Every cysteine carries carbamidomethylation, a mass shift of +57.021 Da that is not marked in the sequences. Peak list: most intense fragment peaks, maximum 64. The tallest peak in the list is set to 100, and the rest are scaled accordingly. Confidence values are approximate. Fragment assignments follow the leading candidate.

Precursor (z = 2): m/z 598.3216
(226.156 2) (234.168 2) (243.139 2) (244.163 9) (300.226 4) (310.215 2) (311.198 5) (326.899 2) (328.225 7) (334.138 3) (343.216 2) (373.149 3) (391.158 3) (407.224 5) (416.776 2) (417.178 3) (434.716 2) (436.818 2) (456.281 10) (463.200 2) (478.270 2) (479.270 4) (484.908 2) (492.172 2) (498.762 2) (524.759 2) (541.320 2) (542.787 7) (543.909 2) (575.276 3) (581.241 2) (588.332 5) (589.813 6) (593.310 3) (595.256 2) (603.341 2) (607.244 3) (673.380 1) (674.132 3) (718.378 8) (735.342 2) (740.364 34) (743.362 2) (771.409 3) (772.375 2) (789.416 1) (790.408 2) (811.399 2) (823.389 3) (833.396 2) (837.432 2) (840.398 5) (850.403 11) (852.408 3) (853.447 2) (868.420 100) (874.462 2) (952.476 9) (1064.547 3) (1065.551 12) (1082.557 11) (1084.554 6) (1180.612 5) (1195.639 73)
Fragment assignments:
244.163	y_2
407.224	y_3
478.270	y_4
740.364	y_6
868.420	y_7
434.716	y_7++
1082.557	y_8
328.225	b_2
456.281	b_3
603.341	b_4
718.378	b_5
789.416	b_6
952.476	b_7
226.156	y_2-H2O
575.276	y_5-H2O
850.403	y_7-H2O
1064.547	y_8-H2O
310.215	b_2-H2O
311.198	b_2-NH3
771.409	b_6-H2O
772.375	b_6-NH3
300.226	a_2
589.813	precursor-NH3++
1195.639	precursor
334.138	int(FDA)
Best hit: LK(+86.04)QFDAYPK [0.90]
Modifications: hydroxyisobutyrylation on K2 | Monoisotopic mass: 1194.6285 Da | Precursor error: +0.1 ppm | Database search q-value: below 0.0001 | Protein match: Endoplasmic reticulum-Golgi intermediate compartment protein 3 (Ergic3, Q9CQE7) | Species: Mus musculus

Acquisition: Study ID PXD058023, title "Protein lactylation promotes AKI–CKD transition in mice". The sample comes from Mus musculus. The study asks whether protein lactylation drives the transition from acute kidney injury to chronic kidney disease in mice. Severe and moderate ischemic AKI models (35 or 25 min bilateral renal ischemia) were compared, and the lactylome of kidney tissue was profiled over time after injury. Sample conditions: material: kidney. Proteins were proteolysed with trypsin. The instrument was timsTOF Pro. Charge deconvolution was applied to those fragments whose charge was readable.